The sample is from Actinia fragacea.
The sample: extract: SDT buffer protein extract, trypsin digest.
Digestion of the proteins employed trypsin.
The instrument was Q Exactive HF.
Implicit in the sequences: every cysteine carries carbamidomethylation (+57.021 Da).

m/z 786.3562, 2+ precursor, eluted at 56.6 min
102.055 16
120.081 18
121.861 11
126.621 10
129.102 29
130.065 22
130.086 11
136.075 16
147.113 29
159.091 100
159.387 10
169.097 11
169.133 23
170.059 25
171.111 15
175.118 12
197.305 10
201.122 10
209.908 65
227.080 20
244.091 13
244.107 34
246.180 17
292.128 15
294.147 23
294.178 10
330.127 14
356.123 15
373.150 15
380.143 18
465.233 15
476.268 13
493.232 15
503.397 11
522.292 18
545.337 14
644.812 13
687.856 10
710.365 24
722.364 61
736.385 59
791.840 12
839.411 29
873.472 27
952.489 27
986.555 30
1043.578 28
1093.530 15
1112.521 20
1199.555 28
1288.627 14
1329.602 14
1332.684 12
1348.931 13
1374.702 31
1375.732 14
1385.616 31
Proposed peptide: WGESCLESFTEVK (very strong, 99%)
Modified residues: only the fixed ones | Calculated monoisotopic mass: 1570.6974 Da | Explained intensity: 36% | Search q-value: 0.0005 | Precursor neutral mass: 1570.698 Da
Fragment assignments: 147.11 -> y1, 246.18 -> y2, 476.27 -> y4, 710.37 -> y6, 839.41 -> y7, 952.49 -> y8, 1112.52 -> y9, 1199.56 -> y10, 1385.62 -> y12, 244.11 -> b2, 373.15 -> b3, 129.10 -> y1-H2O, 130.09 -> y1-NH3, 102.06 -> imm(E), 120.08 -> imm(F), 159.09 -> imm(W)